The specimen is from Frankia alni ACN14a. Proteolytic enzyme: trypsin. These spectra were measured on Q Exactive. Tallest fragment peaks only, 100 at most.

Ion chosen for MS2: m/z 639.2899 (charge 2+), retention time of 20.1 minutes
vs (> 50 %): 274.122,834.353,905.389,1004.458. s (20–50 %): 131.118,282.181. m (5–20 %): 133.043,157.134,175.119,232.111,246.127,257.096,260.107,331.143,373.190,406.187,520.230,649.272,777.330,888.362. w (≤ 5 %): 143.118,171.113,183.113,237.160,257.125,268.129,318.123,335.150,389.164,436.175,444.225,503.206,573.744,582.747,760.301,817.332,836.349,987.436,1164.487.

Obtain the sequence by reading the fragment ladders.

The precursor ion (m/z 639.2899, charge 2+) has a neutral mass of 1276.565 Da.

y series, reading in from the C-terminus, initial value water plus a proton (19.018):
y1 175.119: +156.101 = R
y2 335.150: +160.031 = C(+57.02)
y3 406.187: +71.037 = A
y4 520.230: +114.043 = N
y5 649.272: +129.042 = E
y6 777.330: +128.058 = Q
y7 834.353: +57.023 = G
y8 905.389: +71.036 = A
y9 1004.458: +99.069 = V
y10 1164.487: +160.029 = C(+57.02)
Interval from the last y ion to the full peptide (MH+): 113.09 = L/I

b series, N-terminal residue first, counted from a proton (1.007):
b2 274.122: +273.115 = a gap that may be C(+57.02) + L/I, or S + W (this step gives no order)
b3 373.190: +99.068 = V
b4 444.225: +71.035 = A

The assignment is LC(+57.02)VAGQENAC(+57.02)R, and calculation gives its mass as 1276.565 Da. The ladders do not distinguish L from I.

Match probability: 99%
Interpreted peaks:
  175.119 y1+
  335.150 y2+
  406.187 y3+
  520.230 y4+
  649.272 y5+
  777.330 y6+
  834.353 y7+
  905.389 y8+
  1004.458 y9+
  1164.487 y10+
  582.747 y10++
  274.122 b2+
  373.190 b3+
  444.225 b4+
  318.123 y2-NH3+
  503.206 y4-NH3+
  760.301 y6-NH3+
  817.332 y7-NH3+
  888.362 y8-NH3+
  987.436 y9-NH3+
  573.744 y10-H2O++
  246.127 a2+
  143.118 internal-VA-CO
  171.113 internal-VA
  232.111 internal-C(+57.02)V-CO
  257.125 internal-AGQ
  260.107 internal-C(+57.02)V
  331.143 internal-C(+57.02)VA
  133.043 imm. C(cam)